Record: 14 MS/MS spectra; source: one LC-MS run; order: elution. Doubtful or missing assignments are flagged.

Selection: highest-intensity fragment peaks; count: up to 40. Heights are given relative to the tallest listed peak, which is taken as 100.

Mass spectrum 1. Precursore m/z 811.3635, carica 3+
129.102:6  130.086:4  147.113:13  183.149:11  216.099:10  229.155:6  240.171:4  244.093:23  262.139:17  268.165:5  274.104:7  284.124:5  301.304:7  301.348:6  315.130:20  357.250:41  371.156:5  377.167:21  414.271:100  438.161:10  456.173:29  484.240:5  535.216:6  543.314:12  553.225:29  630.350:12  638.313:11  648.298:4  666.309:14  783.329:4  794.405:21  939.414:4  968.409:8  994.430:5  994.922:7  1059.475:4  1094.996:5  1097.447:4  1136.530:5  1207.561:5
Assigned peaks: 129.102 y1-18, 130.086 y1-17, 147.113 y1, 216.099 a2, 244.093 b2, 262.139 y2, 315.130 b3, 377.167 y3, 783.329 y6, 968.409 y8, 994.430 y18-17^2, 1059.475 y19^2, 1094.996 y20^2, 1097.447 y9, 1136.530 b11, 1207.561 b12
Peptide call: NEAIQAAHDSVAQEGQC(+47.98)RVDDK, 0.35

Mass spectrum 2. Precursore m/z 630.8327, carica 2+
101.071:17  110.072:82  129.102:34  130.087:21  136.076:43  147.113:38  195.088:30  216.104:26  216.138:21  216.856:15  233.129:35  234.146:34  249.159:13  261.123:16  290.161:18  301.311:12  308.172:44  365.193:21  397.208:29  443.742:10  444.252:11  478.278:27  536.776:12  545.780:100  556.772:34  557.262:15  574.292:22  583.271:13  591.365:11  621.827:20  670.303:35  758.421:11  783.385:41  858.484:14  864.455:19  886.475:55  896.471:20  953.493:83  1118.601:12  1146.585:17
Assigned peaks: 110.072 imm(H), 129.102 y1-18, 130.087 y1-17, 136.076 imm(Y), 147.113 y1, 195.088 internal GH, 234.146 y2, 290.161 b3-18, 308.172 b3, 365.193 b4, 397.208 y3, 478.278 b5, 536.776 y10-18^2, 545.780 y10^2, 574.292 y11^2, 583.271 y5, 591.365 b6, 621.827 precursor-18^2, 670.303 y6, 783.385 y7, 864.455 b9, 896.471 y8, 953.493 y9
Peptide call: LGHGLLSGEYSK, 0.99
Mods: none
Molecular formula: C56H89N15O18
Mass error: -0.1 ppm
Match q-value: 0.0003
Taxon: Mus musculus

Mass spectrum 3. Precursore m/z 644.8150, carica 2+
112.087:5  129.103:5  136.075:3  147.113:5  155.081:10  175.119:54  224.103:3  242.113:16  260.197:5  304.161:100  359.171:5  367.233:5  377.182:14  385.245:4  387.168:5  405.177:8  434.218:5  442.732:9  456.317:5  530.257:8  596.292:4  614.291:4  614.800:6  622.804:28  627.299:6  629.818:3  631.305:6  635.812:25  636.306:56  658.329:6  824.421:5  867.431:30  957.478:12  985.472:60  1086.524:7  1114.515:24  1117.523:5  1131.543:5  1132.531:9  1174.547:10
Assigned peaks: 112.087 imm(R-17), 136.075 imm(Y), 155.081 b2, 175.119 y1, 224.103 b3-18, 242.113 b3, 304.161 y2, 377.182 a4, 387.168 b4-18, 405.177 b4, 434.218 y7-17^2, 442.732 y7^2, 530.257 y4, 596.292 y10^2, 631.305 y5, 635.812 precursor-18^2, 636.306 precursor-17^2, 658.329 b6, 867.431 y7-17, 957.478 a9, 985.472 b9, 1086.524 a10, 1114.515 b10, 1117.523 y9-17, 1174.547 y10-17
Peptide call: PGSYPRTPEER, 0.99
Mods: none
Molecular formula: C55H85N17O19
Mass error: -4.1 ppm
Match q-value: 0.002

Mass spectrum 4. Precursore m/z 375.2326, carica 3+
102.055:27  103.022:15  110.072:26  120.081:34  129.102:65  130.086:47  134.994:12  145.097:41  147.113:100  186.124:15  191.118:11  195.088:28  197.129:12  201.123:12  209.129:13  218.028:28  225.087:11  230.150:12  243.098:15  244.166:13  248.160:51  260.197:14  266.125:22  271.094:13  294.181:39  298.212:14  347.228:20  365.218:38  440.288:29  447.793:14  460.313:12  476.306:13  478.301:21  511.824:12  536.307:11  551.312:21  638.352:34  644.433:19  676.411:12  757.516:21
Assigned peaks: 110.072 imm(H), 129.102 y1-18, 130.086 y1-17, 145.097 a2, 147.113 y1, 195.088 internal GH, 201.123 internal VT, 230.150 y2-18, 248.160 y2, 266.125 internal AGH, 298.212 internal LAL, 347.228 y3, 447.793 y8^2, 460.313 y4, 476.306 y9^2, 511.824 y10^2, 644.433 y6, 757.516 y7
Peptide call: TAGHLALLVTK, 0.99
Mods: none
Molecular formula: C51H90N14O14
Mass error: -0.1 ppm
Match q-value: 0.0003
Taxon: Mus musculus

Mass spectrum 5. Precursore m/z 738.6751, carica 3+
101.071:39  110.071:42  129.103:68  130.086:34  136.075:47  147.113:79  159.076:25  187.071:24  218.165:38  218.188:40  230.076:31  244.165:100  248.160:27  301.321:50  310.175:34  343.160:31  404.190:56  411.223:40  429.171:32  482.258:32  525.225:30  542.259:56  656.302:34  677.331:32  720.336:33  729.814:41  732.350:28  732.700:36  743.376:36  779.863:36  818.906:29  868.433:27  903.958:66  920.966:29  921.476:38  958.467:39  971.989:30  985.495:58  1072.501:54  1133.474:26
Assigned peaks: 101.071 imm(Q), 129.103 y1-18, 130.086 y1-17, 136.075 imm(Y), 147.113 y1, 159.076 a2, 187.071 b2, 310.175 y2, 411.223 y3, 429.171 b4, 482.258 y4, 525.225 b5-17, 542.259 b5, 656.302 b6, 743.376 y6, 779.863 y14^2, 958.467 y8, 1072.501 y9
Peptide call: N(+0.98)AQNINPSSSQNSQNFATYK, 0.90 / NAQN(+0.98)INPSSSQNSQNFATYK, 0.05
Localization is not certain.
Mods: deamidation on N1
Molecular formula: C92H140N28O36
Mass error: +2.2 ppm
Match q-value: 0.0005
Taxon: Mus musculus

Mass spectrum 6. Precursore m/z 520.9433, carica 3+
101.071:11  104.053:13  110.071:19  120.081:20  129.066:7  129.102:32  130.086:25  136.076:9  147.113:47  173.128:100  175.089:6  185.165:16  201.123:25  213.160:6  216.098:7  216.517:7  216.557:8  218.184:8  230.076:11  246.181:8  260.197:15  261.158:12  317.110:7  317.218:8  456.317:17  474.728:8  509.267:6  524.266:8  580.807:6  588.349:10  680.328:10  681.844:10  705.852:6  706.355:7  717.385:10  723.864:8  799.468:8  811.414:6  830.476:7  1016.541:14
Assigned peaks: 129.102 y1-18, 130.086 y1-17, 147.113 y1, 173.128 a2, 201.123 b2, 230.076 internal DN, 317.110 internal SDN, 588.349 y5, 717.385 y6, 830.476 y7, 1016.541 y9
Peptide call: LSDNIGELEAVRDK with an M+2 precursor, 0.90
Mods: none
Molecular formula: C65H111N19O25
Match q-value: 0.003
Taxon: Mus musculus

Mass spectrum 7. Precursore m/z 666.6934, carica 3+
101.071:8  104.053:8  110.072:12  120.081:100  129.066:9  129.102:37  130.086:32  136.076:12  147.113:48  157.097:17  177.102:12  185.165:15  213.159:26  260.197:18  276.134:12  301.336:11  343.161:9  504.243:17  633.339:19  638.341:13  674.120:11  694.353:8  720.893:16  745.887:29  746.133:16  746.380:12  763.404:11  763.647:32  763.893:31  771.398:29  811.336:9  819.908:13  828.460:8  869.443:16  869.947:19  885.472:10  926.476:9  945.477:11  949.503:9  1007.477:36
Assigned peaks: 101.071 internal GA-28, 110.072 imm(H), 120.081 imm(F), 129.066 internal GA, 129.102 a2, 130.086 y1-17, 147.113 y1, 157.097 b2, 185.165 internal VI-28, 213.159 internal VI, 260.197 y2, 343.161 b4, 633.339 y18^3, 694.353 b7, 720.893 y13^2, 819.908 b16^2, 869.443 b17^2, 869.947 b17^2+i, 885.472 y16^2, 949.503 y18^2
Peptide call: VGADLTHVFCAREAAPVIK with an M+1 precursor, 0.99
Mods: none
Molecular formula: C89H145N25O25S
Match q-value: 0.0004
Taxon: Mus musculus

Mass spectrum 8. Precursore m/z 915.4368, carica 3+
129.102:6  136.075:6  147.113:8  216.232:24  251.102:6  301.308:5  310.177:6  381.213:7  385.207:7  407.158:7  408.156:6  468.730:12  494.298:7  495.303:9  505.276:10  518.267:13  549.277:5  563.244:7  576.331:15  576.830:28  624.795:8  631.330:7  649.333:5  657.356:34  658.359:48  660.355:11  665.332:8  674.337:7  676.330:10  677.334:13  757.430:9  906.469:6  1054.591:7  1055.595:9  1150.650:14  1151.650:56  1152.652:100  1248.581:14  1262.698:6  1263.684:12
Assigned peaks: 129.102 y1-18, 147.113 y1, 468.730 b8^2, 518.267 b9^2, 624.795 y11^2, 674.337 b13-18^2, 1248.581 y11
Peptide call: DGRDHIIEVVGSSMPLIGD(-18.01)HQDEDK, 0.10 / DGRDHIIEVVGSSMPLIGDHQD(-18.01)EDK, 0.10 / DGRDHIIEVVGSSMPLIGDHQDED(-18.01)K, 0.10
Localization is not certain.

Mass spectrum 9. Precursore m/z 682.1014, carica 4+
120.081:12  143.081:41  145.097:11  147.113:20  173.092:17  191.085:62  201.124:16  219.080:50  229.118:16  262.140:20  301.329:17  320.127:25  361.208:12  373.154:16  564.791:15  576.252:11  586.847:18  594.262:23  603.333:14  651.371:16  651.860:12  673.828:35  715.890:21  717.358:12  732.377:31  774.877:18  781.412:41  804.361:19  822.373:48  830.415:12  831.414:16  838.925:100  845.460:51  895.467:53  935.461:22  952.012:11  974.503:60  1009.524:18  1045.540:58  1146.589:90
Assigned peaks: 120.081 imm(F), 147.113 y1, 576.252 b5-18, 586.847 y9^2, 594.262 b5, 651.371 y10^2, 715.890 y11^2, 781.412 y12^2, 804.361 b7-18, 822.373 b7, 830.415 y13-17^2, 838.925 y13^2, 895.467 y14^2, 935.461 b8, 952.012 y15^2, 1009.524 y16^2
Peptide call: EHQQALDILDMEEPINRRLFEK with an M+1 precursor, 0.90
Mods: none
Molecular formula: C118H190N34O38S
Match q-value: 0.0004
Taxon: Mus musculus

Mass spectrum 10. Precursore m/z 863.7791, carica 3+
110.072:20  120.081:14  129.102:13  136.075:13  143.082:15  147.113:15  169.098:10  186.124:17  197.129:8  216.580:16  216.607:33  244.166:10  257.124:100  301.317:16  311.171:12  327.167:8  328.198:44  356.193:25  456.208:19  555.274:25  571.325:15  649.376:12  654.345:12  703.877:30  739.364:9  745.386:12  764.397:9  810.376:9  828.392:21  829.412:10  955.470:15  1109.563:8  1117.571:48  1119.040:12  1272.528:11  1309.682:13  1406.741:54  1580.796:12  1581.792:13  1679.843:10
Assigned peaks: 120.081 imm(F), 129.102 y1-18, 136.075 imm(Y), 143.082 b2, 147.113 y1, 169.098 internal PA, 197.129 internal VP, 257.124 b3, 311.171 internal NVP, 327.167 internal PAGT, 328.198 a4, 356.193 b4, 456.208 internal PAGTE, 555.274 internal PAGTEV, 649.376 y5, 703.877 y12^2, 764.397 y6, 1117.571 y21^2, 1309.682 y11, 1406.741 y12, 1580.796 y14, 1581.792 y14+i, 1679.843 y15
Peptide call: AANVPAGTEVVCAPPTAYIDFARQK, 0.90
Mods: none
Molecular formula: C115H181N31O35S
Mass error: +3.8 ppm
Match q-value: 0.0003
Taxon: Mus musculus

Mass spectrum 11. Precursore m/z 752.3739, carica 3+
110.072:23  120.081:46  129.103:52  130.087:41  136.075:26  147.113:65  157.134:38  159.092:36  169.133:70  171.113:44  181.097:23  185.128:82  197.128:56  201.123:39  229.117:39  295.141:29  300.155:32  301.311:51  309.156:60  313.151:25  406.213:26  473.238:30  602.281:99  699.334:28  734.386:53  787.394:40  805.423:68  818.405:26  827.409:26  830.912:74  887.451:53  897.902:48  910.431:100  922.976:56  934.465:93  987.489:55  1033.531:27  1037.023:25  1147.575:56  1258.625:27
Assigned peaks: 120.081 imm(F), 129.103 y1-18, 130.087 y1-17, 147.113 y1, 169.133 a2, 197.128 b2, 201.123 internal SL, 229.117 internal VE, 295.141 internal NPT-18, 300.155 internal VEA, 309.156 internal PPN, 313.151 internal NPT, 406.213 y3, 473.238 b4, 602.281 b5, 699.334 b6, 734.386 y6, 805.423 y7, 818.405 y15-18^2, 827.409 y15^2, 910.431 b8, 934.465 y8, 1033.531 y9, 1147.575 y10
Peptide call: PVFEEPPNPTNVEASLQQMK, 0.99
Mods: none
Molecular formula: C99H155N25O33S
Mass error: +2.6 ppm
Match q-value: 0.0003
Taxon: Mus musculus

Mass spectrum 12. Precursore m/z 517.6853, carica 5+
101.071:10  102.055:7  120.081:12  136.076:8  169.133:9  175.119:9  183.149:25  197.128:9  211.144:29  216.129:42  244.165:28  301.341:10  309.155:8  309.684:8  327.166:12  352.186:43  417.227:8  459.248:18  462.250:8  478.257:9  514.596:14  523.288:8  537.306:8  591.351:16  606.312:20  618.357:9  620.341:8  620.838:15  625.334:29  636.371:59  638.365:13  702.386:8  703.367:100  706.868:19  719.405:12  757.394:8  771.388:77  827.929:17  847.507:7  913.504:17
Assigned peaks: 101.071 imm(Q), 102.055 imm(E), 120.081 imm(F), 136.076 imm(Y), 244.165 y2, 417.227 b10^3, 514.596 b12^3, 591.351 y5, 625.334 b10^2, 638.365 b5-18, 702.386 y6-17, 706.868 b11^2, 719.405 y6, 771.388 b12^2, 827.929 b13^2
Peptide call: RETRILHIDDYELPLQLSFPK with an M+1 precursor, 0.90
Mods: none
Molecular formula: C118H187N31O34
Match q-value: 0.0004
Taxon: Mus musculus

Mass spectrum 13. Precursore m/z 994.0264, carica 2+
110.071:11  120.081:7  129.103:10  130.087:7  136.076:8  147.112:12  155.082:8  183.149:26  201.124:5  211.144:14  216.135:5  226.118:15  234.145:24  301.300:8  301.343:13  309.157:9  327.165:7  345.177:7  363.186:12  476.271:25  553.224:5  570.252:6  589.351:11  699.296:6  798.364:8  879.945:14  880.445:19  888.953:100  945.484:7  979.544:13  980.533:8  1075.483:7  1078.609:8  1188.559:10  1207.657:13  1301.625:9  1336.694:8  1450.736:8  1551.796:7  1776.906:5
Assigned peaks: 129.103 y1-18, 130.087 y1-17, 136.076 imm(Y), 147.112 y1, 155.082 internal PG, 183.149 a2, 211.144 b2, 216.135 y2-18, 226.118 internal PGA, 234.145 y2, 327.165 internal PGAT, 345.177 y3-18, 363.186 y3, 476.271 y4, 570.252 internal PGATNE, 589.351 y5, 879.945 y16-18^2, 880.445 y16-17^2, 888.953 y16^2, 945.484 y17^2, 979.544 y8, 1078.609 y9, 1207.657 y10, 1336.694 y11, 1450.736 y12, 1551.796 y13, 1776.906 y16
Peptide call: PLPGATNEEVYNIILESK, 0.99
Mods: none
Molecular formula: C89H143N21O30
Mass error: +3.7 ppm
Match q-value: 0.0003
Taxon: Mus musculus

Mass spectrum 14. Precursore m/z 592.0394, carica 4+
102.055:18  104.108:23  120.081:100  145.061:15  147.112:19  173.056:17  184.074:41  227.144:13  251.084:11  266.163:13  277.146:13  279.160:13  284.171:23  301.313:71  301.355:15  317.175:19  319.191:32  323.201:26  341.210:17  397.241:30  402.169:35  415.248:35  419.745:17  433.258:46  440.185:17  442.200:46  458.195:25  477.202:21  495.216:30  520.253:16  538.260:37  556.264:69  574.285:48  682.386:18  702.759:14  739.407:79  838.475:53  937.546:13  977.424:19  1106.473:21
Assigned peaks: 102.055 imm(E), 120.081 imm(F), 145.061 a2, 147.112 y1, 173.056 b2, 284.171 y2, 419.745 y8^2, 682.386 y6, 739.407 y7, 838.475 y8, 937.546 y9, 977.424 b9, 1106.473 b10
Peptide call: DGDGRISFEEFCAVVGGLDIHK with an M+1 precursor, 0.90
Mods: none
Molecular formula: C103H158N28O34S
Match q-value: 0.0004
Taxon: Mus musculus

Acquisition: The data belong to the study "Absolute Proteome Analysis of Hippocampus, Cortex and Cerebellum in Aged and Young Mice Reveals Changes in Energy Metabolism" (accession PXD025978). The specimen is from Mus musculus. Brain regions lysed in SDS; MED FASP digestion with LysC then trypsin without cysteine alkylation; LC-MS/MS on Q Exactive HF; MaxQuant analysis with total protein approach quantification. Sample conditions: strain: C57BL/10J; extract: SDS lysate, MED FASP LysC and trypsin digest. Digest: trypsin. Instrument: Q Exactive HF; fragmentation: HCD.